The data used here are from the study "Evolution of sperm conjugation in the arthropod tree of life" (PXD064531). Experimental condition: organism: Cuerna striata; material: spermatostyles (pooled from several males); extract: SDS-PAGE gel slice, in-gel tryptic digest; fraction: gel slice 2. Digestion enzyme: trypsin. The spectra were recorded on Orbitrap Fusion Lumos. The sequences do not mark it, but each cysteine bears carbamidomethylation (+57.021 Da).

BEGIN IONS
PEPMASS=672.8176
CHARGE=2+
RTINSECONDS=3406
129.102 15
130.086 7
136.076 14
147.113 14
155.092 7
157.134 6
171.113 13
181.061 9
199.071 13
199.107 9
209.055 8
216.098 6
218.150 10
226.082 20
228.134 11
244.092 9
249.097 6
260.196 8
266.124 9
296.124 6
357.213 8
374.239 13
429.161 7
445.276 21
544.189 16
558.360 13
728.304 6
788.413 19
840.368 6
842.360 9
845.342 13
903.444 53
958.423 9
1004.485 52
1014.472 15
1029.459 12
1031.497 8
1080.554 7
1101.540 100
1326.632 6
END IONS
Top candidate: ENPTDDDIANLK (99%)
Modified residues: none
Calculated mass: 1343.6205 Da
Error: +0.1 ppm
Share of listed intensity explained: 70%
Neutral mass: 1343.621 Da
Residues the ladder does not order: E1-N2
Fragment annotation: 1101.540 (y10), 903.444 (y8), 1004.485 (y9), 445.276 (y4), 226.082 (b2-H2O), 788.413 (y7), 544.189 (int PTDDD), 129.102 (y1-H2O), 147.113 (y1), 171.113 (int PT-CO), 558.360 (y5), 374.239 (y3), 228.134 (int NL), 244.092 (b2), 199.107 (int PT), 357.213 (y3-NH3), 260.196 (y2), 130.086 (y1-NH3), 429.161 (int PTDD), 216.098 (a2)